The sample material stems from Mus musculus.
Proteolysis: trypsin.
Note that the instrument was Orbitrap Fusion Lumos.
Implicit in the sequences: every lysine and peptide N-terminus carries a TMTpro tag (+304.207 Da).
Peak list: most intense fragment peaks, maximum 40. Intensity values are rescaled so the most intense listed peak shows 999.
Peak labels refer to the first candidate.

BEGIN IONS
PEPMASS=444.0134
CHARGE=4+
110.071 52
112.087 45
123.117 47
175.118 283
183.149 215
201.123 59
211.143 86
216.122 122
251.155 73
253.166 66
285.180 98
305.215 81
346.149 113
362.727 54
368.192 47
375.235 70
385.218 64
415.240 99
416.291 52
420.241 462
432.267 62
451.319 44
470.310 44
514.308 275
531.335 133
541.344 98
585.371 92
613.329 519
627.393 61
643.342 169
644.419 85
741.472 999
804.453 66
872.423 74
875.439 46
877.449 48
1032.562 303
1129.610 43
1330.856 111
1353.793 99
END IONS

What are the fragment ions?
112.087 (imm(R-NH3)), 175.118 (y1), 183.149 (PI-CO internal), 201.123 (VT internal), 211.143 (PI internal), 305.215 (whole tag), 362.727 (y6-NH3²⁺), 385.218 (LRD internal), 415.240 (y3-NH3), 420.241 (b1), 432.267 (y3), 470.310 (IVTR internal), 514.308 (y4-NH3), 531.335 (y4), 627.393 (y5-NH3), 644.419 (y5), 741.472 (y6), 804.453 (b4), 1032.562 (b6), 1129.610 (b7), 1353.793 (y11)

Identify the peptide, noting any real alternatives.
DLRDLDPIVTRR - 99%

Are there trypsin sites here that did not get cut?
2, namely after R3 and R11.